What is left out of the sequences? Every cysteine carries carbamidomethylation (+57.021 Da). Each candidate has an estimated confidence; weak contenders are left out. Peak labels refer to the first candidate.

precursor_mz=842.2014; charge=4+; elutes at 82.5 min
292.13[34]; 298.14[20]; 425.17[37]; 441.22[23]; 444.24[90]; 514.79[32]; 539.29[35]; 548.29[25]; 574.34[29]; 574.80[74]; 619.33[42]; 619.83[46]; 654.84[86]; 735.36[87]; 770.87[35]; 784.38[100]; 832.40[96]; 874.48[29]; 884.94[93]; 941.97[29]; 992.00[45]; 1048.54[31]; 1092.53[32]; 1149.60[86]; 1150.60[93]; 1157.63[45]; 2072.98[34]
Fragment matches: 884.94 -> y17²⁺, 735.36 -> y14²⁺, 992.00 -> y19²⁺, 1157.63 -> b11, 770.87 -> y15²⁺, 1048.54 -> y20²⁺, 874.48 -> y8, 574.34 -> y5
Possible sequences:
- TPLTVLFGQAEILTLDLAAEGSNHATQASQIR (prob. 0.90)
Molecular formula: C147H241N41O49
Precursor mass error: +4.1 ppm
Matched intensity: 28%
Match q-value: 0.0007
Precursor neutral mass: 3364.776 Da

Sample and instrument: Protease used: trypsin. Instrument and fragmentation method: Q Exactive HF, HCD.